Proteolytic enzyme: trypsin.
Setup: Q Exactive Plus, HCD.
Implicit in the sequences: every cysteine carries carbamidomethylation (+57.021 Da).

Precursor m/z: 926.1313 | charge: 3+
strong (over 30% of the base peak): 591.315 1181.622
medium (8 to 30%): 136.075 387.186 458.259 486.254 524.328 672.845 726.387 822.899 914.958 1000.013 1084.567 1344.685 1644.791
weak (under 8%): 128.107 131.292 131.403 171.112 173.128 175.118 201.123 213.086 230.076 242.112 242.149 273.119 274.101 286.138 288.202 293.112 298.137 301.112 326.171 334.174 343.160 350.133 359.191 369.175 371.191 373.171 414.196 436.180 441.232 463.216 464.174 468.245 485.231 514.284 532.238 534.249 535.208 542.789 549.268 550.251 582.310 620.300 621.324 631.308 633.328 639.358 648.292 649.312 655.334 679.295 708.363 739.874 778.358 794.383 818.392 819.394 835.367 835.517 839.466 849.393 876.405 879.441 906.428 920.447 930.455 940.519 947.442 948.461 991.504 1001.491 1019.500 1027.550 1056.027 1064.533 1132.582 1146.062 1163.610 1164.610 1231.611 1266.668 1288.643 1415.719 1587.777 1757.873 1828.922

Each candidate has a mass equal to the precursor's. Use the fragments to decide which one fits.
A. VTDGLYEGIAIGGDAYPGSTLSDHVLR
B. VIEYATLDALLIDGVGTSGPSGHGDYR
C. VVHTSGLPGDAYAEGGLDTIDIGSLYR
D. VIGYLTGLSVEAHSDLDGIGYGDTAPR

A, which is VTDGLYEGIAIGGDAYPGSTLSDHVLR. Matching b and y ions: 35 for A, 1 for B, 2 for C and 3 for D.

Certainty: firm
Peak assignments: imm(Y) (136.08), int GL (171.11), a2 (173.13), y1 (175.12), b2 (201.12), int GGD (230.08), int PGS (242.11), int GIA (242.15), int TDG (274.10), int DGL (286.14), y2 (288.20), int YE (293.11), b3-18 (298.14), int GGDA (301.11), int GLY (334.17), int IGGD (343.16), int YEG (350.13), int GSTL (359.19), int EGIA (371.19), b4 (373.17), int TDGL (387.19), a5 (458.26), int GLYE (463.22), b5-18 (468.25), b5 (486.25), y4 (524.33), y10^2+ (542.79), y11-18^2+ (582.31), y11^2+ (591.32), a6 (621.32), b6-18 (631.31), y5 (639.36), b6 (649.31), y12^2+ (672.85), y13^2+ (708.36), y6 (726.39), b7 (778.36), y15^2+ (794.38), y16^2+ (822.90), y7 (839.47), y17^2+ (879.44), y18^2+ (914.96), precursor-17^3+ (920.45), b9-18 (930.46), y8 (940.52), b9 (948.46), y20-17^2+ (991.50), y20^2+ (1000.01), b10-18 (1001.49), b10 (1019.50), y9 (1027.55), y21-17^2+ (1056.03), y21^2+ (1064.53), y10 (1084.57), b11 (1132.58), y22^2+ (1146.06), y11-18 (1163.61), y11-18 iso1 (1164.61), y11 (1181.62), y12 (1344.69), y13 (1415.72), y15 (1587.78), y16 (1644.79), y17 (1757.87), y18 (1828.92)